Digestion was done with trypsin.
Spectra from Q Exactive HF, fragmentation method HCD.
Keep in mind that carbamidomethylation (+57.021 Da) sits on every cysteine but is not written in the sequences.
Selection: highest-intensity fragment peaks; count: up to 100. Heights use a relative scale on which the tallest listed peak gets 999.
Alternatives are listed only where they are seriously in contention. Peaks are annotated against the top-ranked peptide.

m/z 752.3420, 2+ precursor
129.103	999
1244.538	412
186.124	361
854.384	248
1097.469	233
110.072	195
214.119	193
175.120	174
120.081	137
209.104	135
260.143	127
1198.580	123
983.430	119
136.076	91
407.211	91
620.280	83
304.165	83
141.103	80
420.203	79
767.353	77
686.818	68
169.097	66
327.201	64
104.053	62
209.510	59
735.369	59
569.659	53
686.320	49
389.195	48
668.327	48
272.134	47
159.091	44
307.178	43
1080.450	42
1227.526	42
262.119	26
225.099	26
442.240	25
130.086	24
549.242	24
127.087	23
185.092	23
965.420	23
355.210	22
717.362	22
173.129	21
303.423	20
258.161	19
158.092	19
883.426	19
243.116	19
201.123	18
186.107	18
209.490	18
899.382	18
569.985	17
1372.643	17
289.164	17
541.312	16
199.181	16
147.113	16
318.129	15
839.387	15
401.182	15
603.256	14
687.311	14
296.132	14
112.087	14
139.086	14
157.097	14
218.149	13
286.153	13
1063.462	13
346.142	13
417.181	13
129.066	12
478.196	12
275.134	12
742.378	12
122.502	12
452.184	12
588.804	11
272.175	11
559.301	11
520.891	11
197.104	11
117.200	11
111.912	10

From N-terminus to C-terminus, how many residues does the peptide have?
Peptide length = 12 residues.

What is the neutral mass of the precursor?
Multiplying (m/z − 1.00728) by 2 gives a neutral mass of 1502.669 Da.

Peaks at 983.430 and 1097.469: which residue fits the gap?
Gap 114.039: asparagine (N), residue mass 114.043.

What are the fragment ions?
175.12	y1 +R
289.16	y2 +N
420.20	y3 +M
549.24	y4 +E
620.28	y5 +A
767.35	y6 +F
854.38	y7 +S
983.43	y8 +E
1097.47	y9 +N
1244.54	y10 +F
1372.64	y11 +K
686.82	y11 2+
260.14	b2 +MK
407.21	b3 +F
158.09	y1-NH3
272.13	y2-NH3
603.26	y5-NH3
965.42	y8-H2O
1080.45	y9-NH3
1227.53	y10-NH3
243.12	b2-NH3
389.20	b3-H2O
478.20	int(FNES)
104.05	Imm-M
112.09	Imm-R-NH3
120.08	Imm-F

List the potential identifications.
MKFNESFAEMNR
Estimated confidence: firm

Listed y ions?
y1, y2, y3, y4, y5, y6, y7, y8, y9, y10 and y11.

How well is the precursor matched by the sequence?
The expected m/z is 752.3396, making the error +3.2 ppm.

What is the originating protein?
Cytochrome c oxidase subunit 4 (COX4I1, A0ABI7WGZ5), residues 93 to 104.